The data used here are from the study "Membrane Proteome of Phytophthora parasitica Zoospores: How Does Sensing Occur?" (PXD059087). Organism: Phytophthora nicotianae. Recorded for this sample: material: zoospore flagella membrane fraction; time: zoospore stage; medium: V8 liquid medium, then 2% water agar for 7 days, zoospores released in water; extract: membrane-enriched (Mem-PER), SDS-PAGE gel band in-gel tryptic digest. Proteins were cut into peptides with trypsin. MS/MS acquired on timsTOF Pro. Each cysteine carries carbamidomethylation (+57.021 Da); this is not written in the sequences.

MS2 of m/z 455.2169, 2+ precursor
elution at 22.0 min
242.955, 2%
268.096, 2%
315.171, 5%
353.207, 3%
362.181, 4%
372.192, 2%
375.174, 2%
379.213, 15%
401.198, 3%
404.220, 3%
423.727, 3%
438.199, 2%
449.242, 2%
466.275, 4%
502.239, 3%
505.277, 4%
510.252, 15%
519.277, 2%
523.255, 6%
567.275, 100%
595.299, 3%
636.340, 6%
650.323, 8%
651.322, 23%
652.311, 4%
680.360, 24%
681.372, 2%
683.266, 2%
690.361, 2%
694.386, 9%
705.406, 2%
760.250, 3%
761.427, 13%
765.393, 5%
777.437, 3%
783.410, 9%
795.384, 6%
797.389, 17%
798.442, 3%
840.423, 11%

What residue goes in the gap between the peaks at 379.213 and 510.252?
The observed gap, 131.039, agrees with the residue mass of methionine (M), 131.040.

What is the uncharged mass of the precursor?
Neutral mass = 2 × (m/z − 1.00728) = 908.419 Da.

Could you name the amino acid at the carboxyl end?
Arginine, R.

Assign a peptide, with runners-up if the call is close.
* GGDLGMFGR, almost certain

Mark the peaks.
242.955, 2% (n/a)
268.096, 2% (n/a)
315.171, 5% (n/a)
353.207, 3% (n/a)
362.181, 4% (y3-NH3)
372.192, 2% (n/a)
375.174, 2% (n/a)
379.213, 15% (y3)
401.198, 3% (n/a)
404.220, 3% (n/a)
423.727, 3% (n/a)
438.199, 2% (n/a)
449.242, 2% (n/a)
466.275, 4% (n/a)
502.239, 3% (n/a)
505.277, 4% (n/a)
510.252, 15% (y4)
519.277, 2% (n/a)
523.255, 6% (n/a)
567.275, 100% (y5)
595.299, 3% (n/a)
636.340, 6% (n/a)
650.323, 8% (n/a)
651.322, 23% (n/a)
652.311, 4% (n/a)
680.360, 24% (y6)
681.372, 2% (n/a)
683.266, 2% (n/a)
690.361, 2% (n/a)
694.386, 9% (n/a)
705.406, 2% (n/a)
760.250, 3% (n/a)
761.427, 13% (n/a)
765.393, 5% (n/a)
777.437, 3% (n/a)
783.410, 9% (n/a)
795.384, 6% (y7)
797.389, 17% (n/a)
798.442, 3% (n/a)
840.423, 11% (n/a)

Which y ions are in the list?
y3, y4, y5, y6 and y7.

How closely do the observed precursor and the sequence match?
The theoretical value, m/z 455.2160, yields a relative error of +2.0 ppm.

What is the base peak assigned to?
You are looking at y5 at m/z 567.275, which corresponds to the last 5 residues (GMFGR), charge 1+.